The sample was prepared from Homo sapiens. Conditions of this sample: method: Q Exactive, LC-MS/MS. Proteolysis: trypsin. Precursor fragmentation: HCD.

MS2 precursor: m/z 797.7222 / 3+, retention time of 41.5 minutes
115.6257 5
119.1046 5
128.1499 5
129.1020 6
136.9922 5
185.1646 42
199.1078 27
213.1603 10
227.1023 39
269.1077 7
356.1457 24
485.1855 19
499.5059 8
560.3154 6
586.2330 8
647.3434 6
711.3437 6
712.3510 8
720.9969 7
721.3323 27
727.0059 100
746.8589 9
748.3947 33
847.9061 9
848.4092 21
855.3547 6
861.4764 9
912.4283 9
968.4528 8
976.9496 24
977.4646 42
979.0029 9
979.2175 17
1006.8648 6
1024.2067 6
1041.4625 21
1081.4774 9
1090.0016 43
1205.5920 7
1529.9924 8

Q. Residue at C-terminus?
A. Lysine, symbol K.

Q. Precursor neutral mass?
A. 2390.145 Da, obtained as 3 × (m/z − 1.00728).

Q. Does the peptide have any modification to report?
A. No modifications to list.

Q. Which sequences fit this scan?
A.
#1 LVPEEETTASENTEITSERQK (near certain)

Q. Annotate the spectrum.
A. 129.1020 y1-18; 185.1646 a2; 213.1603 b2; 356.1457 int PEE; 485.1855 int PEEE; 560.3154 y4; 586.2330 int PEEET; 647.3434 y5; 711.3437 y12^2; 727.0059 y19^3; 746.8589 y13^2; 748.3947 y6; 847.9061 y15^2; 861.4764 y7; 912.4283 y16^2; 968.4528 y17-17^2; 976.9496 y17^2; 1041.4625 y18^2; 1081.4774 y19-17^2; 1090.0016 y19^2; 1205.5920 y10